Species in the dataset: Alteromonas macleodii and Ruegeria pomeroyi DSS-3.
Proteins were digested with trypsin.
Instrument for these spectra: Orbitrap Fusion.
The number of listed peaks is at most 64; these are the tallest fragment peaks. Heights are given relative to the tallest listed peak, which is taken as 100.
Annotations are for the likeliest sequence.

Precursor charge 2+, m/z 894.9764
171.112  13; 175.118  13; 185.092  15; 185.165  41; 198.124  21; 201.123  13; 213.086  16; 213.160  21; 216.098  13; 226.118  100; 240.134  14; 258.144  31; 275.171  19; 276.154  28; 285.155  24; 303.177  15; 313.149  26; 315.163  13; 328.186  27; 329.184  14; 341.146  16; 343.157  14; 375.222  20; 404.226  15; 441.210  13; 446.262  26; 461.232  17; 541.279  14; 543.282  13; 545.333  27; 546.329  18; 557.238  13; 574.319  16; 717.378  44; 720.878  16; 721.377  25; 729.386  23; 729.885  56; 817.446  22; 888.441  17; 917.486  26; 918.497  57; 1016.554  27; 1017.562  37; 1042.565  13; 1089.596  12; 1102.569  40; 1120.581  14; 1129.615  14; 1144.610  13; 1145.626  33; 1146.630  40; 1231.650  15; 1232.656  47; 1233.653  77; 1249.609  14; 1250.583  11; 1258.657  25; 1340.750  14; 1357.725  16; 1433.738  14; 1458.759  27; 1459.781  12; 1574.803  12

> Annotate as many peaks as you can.
b2+ 171.112, y2-NH3+ 201.123, y3-NH3+ 258.144, y3+ 275.171, b3+ 285.155, y5+ 461.232, y6+ 574.319, y9+ 888.441, y11+ 1129.615, y12+ 1258.657, y13+ 1357.725

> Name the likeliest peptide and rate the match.
IGNFVEIKNAEIGEGAK, secure

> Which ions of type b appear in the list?
b2 and b3.

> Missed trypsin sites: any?
After K8; 1 in total.